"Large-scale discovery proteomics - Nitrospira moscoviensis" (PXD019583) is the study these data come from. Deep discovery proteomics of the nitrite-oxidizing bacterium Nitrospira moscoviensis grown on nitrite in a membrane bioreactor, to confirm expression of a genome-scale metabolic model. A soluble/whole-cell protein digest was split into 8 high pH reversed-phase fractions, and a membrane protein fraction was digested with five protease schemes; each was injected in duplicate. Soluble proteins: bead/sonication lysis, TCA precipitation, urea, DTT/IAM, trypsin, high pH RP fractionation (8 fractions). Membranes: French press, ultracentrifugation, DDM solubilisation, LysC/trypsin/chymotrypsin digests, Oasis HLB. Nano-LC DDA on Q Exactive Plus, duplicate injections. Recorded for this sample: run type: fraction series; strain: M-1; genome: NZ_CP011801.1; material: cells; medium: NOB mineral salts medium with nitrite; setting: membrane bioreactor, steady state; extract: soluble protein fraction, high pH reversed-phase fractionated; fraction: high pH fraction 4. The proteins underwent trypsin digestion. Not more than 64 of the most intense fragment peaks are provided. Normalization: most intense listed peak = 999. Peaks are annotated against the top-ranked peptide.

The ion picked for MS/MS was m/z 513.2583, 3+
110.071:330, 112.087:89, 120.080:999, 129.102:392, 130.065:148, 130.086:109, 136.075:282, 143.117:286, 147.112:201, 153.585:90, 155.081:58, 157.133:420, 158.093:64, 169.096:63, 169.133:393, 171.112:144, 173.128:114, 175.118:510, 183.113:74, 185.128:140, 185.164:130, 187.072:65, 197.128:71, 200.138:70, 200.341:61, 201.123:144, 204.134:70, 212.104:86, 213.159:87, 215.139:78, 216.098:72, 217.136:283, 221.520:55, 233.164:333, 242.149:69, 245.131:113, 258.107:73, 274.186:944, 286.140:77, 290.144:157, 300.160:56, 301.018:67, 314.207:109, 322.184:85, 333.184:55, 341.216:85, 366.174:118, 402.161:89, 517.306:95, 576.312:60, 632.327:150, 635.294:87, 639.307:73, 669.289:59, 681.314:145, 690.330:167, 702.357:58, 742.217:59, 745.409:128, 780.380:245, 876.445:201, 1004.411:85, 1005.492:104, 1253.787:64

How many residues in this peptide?
The peptide is 13 residues long.

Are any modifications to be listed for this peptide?
No modifications to list.

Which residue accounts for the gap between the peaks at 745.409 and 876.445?
A difference of 131.036 is observed; it matches methionine (M), residue mass 131.040.

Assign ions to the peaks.
175.118 → y1+ +R
274.186 → y2+ +V
517.306 → y4+ +KD
632.327 → y5+ +D
745.409 → y6+ +I
876.445 → y7+ +M
1005.492 → y8+ +E
639.307 → y11++ +GSQ
158.093 → y1-NH3+
1004.411 → b9-NH3+
233.164 → a2+
402.161 → GSQE internal
112.087 → immonium R-NH3
120.080 → immonium F

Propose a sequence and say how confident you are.
  LFGSQEMIDKDVR	near certain

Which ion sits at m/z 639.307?
At m/z 639.307: y11++, corresponding to the last 11 residues (GSQEMIDKDVR), charge 2+.

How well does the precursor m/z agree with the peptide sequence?
Since the calculated m/z is 513.2608, the error works out to -4.9 ppm.